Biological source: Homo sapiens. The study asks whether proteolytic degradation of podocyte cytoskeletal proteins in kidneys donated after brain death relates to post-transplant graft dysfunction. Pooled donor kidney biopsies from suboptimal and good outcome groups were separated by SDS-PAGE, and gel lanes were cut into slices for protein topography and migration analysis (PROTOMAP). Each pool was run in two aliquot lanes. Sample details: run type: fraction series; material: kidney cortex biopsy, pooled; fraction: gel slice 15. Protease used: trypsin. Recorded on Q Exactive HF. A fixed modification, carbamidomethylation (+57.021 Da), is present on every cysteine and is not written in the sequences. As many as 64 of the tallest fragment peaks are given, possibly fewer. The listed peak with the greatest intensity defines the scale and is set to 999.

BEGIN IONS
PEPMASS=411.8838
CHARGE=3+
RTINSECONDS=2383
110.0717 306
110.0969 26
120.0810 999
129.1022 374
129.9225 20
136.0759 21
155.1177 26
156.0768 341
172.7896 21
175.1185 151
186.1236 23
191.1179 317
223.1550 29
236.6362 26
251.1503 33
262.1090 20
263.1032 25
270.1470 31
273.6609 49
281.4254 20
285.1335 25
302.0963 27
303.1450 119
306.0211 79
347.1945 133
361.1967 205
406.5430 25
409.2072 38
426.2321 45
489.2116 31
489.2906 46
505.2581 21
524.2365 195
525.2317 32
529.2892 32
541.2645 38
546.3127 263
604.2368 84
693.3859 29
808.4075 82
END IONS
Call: (+26)-KDGVDFGKWR
Confidence in the match: fair, 80%
Precursor neutral mass: 1232.630 Da
Interpreted peaks: immonium F at 120.0810 | b1 at 155.1177 | y1 at 175.1185 | internal-GK at 186.1236 | y3-NH3++ at 236.6362 | internal-DF at 263.1032 | b2 at 270.1470 | y4++ at 273.6609 | y5++ at 347.1945 | y2 at 361.1967 | b4-NH3 at 409.2072 | b4 at 426.2321 | y3 at 489.2906 | b5-NH3 at 524.2365 | y4-NH3 at 529.2892 | b5 at 541.2645 | y4 at 546.3127 | y5 at 693.3859 | y6 at 808.4075